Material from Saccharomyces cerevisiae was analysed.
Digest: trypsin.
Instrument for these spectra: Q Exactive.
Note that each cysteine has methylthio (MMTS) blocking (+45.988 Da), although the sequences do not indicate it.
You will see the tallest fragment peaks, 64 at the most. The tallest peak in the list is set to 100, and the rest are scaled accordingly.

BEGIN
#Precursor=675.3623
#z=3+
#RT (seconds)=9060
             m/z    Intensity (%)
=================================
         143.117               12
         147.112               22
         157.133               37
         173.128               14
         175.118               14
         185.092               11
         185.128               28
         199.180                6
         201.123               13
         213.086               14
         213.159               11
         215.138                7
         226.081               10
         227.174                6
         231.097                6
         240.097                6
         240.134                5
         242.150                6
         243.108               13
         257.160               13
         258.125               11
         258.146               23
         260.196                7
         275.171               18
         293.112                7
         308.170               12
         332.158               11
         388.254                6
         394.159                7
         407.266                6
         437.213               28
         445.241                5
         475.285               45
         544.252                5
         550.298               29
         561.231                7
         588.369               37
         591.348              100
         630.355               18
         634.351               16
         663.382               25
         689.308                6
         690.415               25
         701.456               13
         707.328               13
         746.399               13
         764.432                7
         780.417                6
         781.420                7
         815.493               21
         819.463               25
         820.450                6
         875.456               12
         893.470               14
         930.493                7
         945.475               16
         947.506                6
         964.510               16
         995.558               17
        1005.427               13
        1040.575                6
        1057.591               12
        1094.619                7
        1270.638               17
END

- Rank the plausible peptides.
  1) LAETEYLFNQNLLSLQK (prob. 0.99)

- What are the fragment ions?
  147.112 [y1] | 275.171 [y2] | 388.254 [y3] | 475.285 [y4] | 588.369 [y5] | 701.456 [y6] | 815.493 [y7] | 1057.591 [y9] | 185.128 [b2] | 544.252 [b5] | 707.328 [b6] | 257.160 [y2-H2O] | 258.146 [y2-NH3] | 1040.575 [y9-NH3] | 689.308 [b6-H2O] | 157.133 [a2] | 394.159 [int(TEY)]

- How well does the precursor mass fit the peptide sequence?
  Theory gives m/z 675.3615; the error is then +1.2 ppm.

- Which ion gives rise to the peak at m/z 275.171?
  Ion y2 is the peak at m/z 275.171: the last 2 residues (QK), charge 1+.